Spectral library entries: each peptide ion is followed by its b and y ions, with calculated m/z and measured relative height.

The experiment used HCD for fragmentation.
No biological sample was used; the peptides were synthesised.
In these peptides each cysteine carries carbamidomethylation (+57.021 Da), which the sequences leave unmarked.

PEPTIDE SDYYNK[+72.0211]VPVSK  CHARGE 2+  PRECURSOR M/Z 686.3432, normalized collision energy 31
147.113 | 30 <y(1)> / 203.066 | 12 <b(2)> /
234.145 | 30 <y(2)> / 333.213 | 3 <y(3)> /
366.130 | 23 <b(3)> / 422.250 | 5 <y(7)^2> /
430.266 | 100 <y(4)> / 471.714 | 1 <b(7)^2> /
503.782 | 6 <y(8)^2> / 529.193 | 1 <b(4)> /
529.334 | 25 <y(5)> / 585.314 | 1 <y(9)^2> /
613.290 | 5 <b(10)^2> / 643.236 | 1 <b(5)> /
729.451 | 11 <y(6)> / 843.352 | 8 <b(6)> /
843.493 | 27 <y(7)> / 942.420 | 1 <b(7)> /
1006.557 | 10 <y(8)> / 1039.473 | 2 <b(8)> /
1169.620 | 2 <y(9)>

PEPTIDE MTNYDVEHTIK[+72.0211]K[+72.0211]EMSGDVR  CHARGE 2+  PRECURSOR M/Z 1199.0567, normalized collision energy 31
175.119 | 27 <y(1)> / 233.095 | 5 <b(2)> /
274.187 | 100 <y(2)> / 347.138 | 6 <b(3)> /
446.236 | 7 <y(4)> / 533.268 | 10 <y(5)> /
597.295 | 1 <y(9)^2> / 625.229 | 17 <b(5)> /
664.308 | 18 <y(6)> / 724.297 | 2 <b(6)> /
772.891 | 12 <y(12)^2> / 793.351 | 17 <y(7)> /
837.412 | 1 <y(13)^2> / 853.340 | 8 <b(7)> /
886.946 | 8 <y(14)^2> / 944.459 | 8 <y(15)^2> /
990.399 | 9 <b(8)> / 993.467 | 16 <y(8)> /
1025.991 | 6 <y(16)^2> / 1083.013 | 3 <y(17)^2> /
1091.446 | 18 <b(9)> / 1133.536 | 19 <y(18)^2> /
1193.583 | 26 <y(9)> / 1204.530 | 6 <b(10)> /
1306.667 | 14 <y(10)> / 1404.646 | 7 <b(11)> /
1407.715 | 27 <y(11)> / 1544.774 | 18 <y(12)> /
1604.762 | 3 <b(12)> / 1673.816 | 5 <y(13)> /
1733.805 | 2 <b(13)> / 1887.912 | 3 <y(15)> /
1951.878 | 4 <b(15)>

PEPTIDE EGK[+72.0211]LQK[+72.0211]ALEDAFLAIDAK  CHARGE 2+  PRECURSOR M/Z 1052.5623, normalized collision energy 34
147.113 | 20 <y(1)> / 218.150 | 31 <y(2)> /
333.177 | 40 <y(3)> / 387.187 | 100 <b(3)> /
446.261 | 21 <y(4)> / 482.261 | 21 <y(9)^2> /
517.298 | 51 <y(5)> / 630.382 | 18 <y(6)> /
777.451 | 9 <y(7)> / 848.488 | 14 <y(8)> /
899.483 | 8 <b(7)> / 963.515 | 9 <y(9)> /
1092.557 | 26 <y(10)> / 1205.641 | 30 <y(11)> /
1276.678 | 22 <y(12)> / 1476.794 | 21 <y(13)> /
1587.826 | 10 <b(13)>